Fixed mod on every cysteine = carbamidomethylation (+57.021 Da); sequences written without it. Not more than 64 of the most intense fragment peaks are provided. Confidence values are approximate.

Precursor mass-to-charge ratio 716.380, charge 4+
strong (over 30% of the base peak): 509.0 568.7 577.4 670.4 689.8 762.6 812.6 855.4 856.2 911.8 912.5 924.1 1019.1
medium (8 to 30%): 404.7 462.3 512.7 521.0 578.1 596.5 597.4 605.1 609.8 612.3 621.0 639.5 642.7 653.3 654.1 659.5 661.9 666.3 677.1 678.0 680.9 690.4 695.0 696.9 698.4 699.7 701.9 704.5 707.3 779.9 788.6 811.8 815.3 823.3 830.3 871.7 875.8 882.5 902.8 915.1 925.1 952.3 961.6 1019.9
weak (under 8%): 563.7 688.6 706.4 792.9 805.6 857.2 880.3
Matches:
1) RFVGHTKDVLSVAFSSDNRQIVSGSR [99%]
Bonds covered: 9 of 25
Protein: Small ribosomal subunit protein RACK1 (RACK1, P63244)
Position in protein: 100-125
Taxon: Homo sapiens
Precursor neutral mass: 2861.491 Da
Order not fixed by the main ion series: R1-T6, A13-S15, S16-D17, N18-R26
Peak identities: {"509.0": "y14 3+ or y9 2+", "521.0": "b9 2+", "577.4": "b10 2+", "621.0": "b11 2+", "698.4": "b6", "762.6": "y14 2+", "823.3": "b15 2+", "855.4": "y16 2+", "911.8": "y17 2+", "924.1": "b17 2+", "961.6": "y18 2+", "1019.1": "y19 2+"}

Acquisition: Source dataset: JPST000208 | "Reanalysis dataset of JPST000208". The sample derives from Homo sapiens. Sample details: material: cultured cells; health: colorectal cancer; mixed cell lines: SW480 (non-metastatic) and SW620 (metastatic). The proteins were cleaved with trypsin. The instrument used was LTQ Orbitrap Velos. Fragment m/z values are accurate only to about 0.5.